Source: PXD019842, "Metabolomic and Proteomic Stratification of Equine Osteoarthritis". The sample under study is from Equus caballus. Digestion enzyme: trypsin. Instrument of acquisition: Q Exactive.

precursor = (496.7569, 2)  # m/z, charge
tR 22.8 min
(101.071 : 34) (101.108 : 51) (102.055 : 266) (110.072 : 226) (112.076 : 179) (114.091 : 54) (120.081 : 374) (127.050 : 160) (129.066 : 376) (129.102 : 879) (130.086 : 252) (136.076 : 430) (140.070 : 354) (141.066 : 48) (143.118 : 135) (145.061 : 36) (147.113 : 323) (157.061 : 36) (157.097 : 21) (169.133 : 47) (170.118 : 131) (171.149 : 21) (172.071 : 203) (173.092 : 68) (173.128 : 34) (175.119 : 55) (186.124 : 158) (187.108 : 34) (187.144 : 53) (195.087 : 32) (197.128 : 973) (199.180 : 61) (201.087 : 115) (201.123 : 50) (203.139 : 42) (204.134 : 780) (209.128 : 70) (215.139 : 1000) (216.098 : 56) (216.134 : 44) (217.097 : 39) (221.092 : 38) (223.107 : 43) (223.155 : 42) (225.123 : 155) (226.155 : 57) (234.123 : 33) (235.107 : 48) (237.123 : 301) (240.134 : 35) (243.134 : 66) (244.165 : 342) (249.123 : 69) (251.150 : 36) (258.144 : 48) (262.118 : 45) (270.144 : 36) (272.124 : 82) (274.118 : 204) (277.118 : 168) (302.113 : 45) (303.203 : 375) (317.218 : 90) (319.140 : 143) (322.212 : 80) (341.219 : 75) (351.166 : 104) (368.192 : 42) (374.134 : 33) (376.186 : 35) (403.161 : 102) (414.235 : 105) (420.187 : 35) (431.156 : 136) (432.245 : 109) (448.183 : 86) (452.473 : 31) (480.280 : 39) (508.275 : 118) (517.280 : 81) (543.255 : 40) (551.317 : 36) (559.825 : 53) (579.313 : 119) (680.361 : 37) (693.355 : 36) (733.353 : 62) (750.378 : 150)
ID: EIGNFEVGK
Confidence: secure, 99%
Could also be: nothing close
Modified residues: none; Calculated monoisotopic mass: 991.4975 Da; Share of listed intensity explained: 45%; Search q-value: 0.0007; Neutral mass: 991.499 Da; Order not fixed by the main ion series: E1-I2
Ion assignments: imm(K) = 101.108, a1 = 102.055, imm(F) = 120.081, y1-H2O = 129.102, y1-NH3 = 130.086, y1 = 147.113, y2-H2O = 186.124, y2-NH3 = 187.108, y2 = 204.134, a2 = 215.139, b2-H2O = 225.123, b2 = 243.134, y3 = 303.203, int(GNF) = 319.140, int(FEV) = 376.186, y4-H2O = 414.235, y4 = 432.245, int(GNFE) = 448.183, b5-H2O = 543.255, y5 = 579.313, y6 = 693.355, y7-NH3 = 733.353, y7 = 750.378